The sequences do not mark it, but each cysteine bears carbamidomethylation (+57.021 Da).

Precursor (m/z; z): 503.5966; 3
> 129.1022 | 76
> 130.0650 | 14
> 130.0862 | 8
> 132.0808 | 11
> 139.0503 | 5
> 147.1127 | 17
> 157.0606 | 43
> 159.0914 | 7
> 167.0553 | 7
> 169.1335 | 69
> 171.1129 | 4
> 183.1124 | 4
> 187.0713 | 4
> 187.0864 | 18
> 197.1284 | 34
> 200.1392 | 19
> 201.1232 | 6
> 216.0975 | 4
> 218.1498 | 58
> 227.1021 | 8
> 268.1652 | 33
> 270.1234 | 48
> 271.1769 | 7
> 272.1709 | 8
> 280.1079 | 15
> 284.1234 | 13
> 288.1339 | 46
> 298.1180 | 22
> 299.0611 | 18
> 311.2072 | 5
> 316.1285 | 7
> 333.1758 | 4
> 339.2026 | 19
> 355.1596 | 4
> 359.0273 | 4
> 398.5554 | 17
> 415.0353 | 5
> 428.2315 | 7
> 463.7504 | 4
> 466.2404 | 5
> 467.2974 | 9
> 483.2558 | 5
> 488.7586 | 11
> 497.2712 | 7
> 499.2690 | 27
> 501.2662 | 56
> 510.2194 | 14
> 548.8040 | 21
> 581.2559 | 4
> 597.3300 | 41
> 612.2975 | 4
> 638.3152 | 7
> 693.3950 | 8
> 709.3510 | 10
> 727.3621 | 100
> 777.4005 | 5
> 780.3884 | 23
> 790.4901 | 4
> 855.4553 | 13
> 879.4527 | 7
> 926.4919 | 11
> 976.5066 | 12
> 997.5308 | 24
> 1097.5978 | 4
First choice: EWPVAAKPEPADAK
Estimated confidence: confident
Modifications: none
Peak annotations: 129.1022 y1-H2O, 130.0862 y1-NH3, 147.1127 y1, 159.0914 imm(W), 169.1335 internal PV-CO, 171.1129 internal VA, 187.0713 internal AD, 197.1284 internal PV, 200.1392 y2-H2O, 201.1232 y2-NH3, 218.1498 y2, 227.1021 internal PE, 268.1652 internal PVA, 271.1769 internal AAK, 284.1234 internal PAD, 288.1339 a2, 298.1180 b2-H2O, 316.1285 b2, 333.1758 y3, 339.2026 internal PVAA, 355.1596 internal PADA, 398.5554 y12^3+, 428.2315 y8^2+, 463.7504 y9^2+, 467.2974 internal PVAAK, 483.2558 y5-H2O, 499.2690 y10^2+, 501.2662 y5, 510.2194 internal PEPAD, 548.8040 y11^2+, 581.2559 internal PEPADA, 597.3300 y12^2+, 612.2975 y6-H2O, 709.3510 y7-H2O, 727.3621 y7, 855.4553 y8, 926.4919 y9, 997.5308 y10

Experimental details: enzyme=trypsin. Instrument = Orbitrap Fusion.